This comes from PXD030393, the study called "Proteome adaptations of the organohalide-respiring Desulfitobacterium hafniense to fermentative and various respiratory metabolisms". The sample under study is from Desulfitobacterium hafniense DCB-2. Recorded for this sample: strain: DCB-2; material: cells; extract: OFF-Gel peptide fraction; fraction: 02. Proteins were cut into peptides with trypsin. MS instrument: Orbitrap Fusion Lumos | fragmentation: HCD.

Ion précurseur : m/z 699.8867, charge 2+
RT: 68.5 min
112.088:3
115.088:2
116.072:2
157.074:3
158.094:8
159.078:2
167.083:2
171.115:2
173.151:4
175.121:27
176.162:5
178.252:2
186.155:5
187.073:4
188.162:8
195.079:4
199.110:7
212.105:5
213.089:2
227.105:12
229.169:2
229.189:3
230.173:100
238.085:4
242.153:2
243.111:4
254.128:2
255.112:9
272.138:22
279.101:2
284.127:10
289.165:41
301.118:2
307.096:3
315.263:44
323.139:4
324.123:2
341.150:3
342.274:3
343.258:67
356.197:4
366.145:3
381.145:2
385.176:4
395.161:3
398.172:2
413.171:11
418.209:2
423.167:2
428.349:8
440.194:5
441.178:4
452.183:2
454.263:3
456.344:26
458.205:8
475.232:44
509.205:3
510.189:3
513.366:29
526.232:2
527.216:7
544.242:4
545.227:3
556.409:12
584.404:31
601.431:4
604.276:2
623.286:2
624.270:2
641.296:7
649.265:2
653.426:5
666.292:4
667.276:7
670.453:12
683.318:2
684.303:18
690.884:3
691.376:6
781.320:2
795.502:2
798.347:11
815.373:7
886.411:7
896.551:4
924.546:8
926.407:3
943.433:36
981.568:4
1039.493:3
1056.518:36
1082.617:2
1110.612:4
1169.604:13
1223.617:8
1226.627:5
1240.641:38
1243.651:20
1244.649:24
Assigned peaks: 175.121 (y1 +R), 289.165 (y2 +N), 418.209 (y3 +E), 475.232 (y4 +G), 604.276 (y5 +E), 815.373 (y7 +NP), 886.411 (y8 +A), 943.433 (y9 +G), 1056.518 (y10 +I), 343.258 (b1 +[+229.1629]-L), 456.344 (b2 +I), 513.366 (b3 +G), 584.404 (b4 +A), 795.502 (b6 +NP), 924.546 (b7 +E), 981.568 (b8 +G), 1110.612 (b9 +E), 158.094 (y1-NH3), 272.138 (y2-NH3), 458.205 (y4-NH3), 683.318 (y6-H2O), 684.303 (y6-NH3), 798.347 (y7-NH3), 926.407 (y9-NH3), 1039.493 (y10-NH3), 315.263 (a1), 428.349 (a2), 556.409 (a4), 896.551 (a7), 1082.617 (a9), 690.884 (p-H2O^2), 691.376 (p-NH3^2), 159.078 (int(EG-CO)), 171.115 (int(IG)), 187.073 (int(EG)), 199.110 (int(PE-CO)), 212.105 (int(NP)), 227.105 (int(PE)), 242.153 (int(IGA)), 243.111 (int(GAN)), 284.127 (int(PEG)), 301.118 (int(GEN)), 323.139 (int(NPE-H2O)), 341.150 (int(NPE)), 356.197 (int(IGAN)), 398.172 (int(NPEG)), 413.171 (int(PEGE)), 527.216 (int(PEGEN)), 112.088 (immonium R-NH3), 230.173 (intact tag)
Top candidate: [+229.1629]-LIGANPEGENR (99%)
Formula: C56[13C]4H100N17[15N]O20; Error: +8.8 ppm; Intensity explained: 73%; Bonds covered: 9 of 10; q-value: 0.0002; Species: Desulfitobacterium hafniense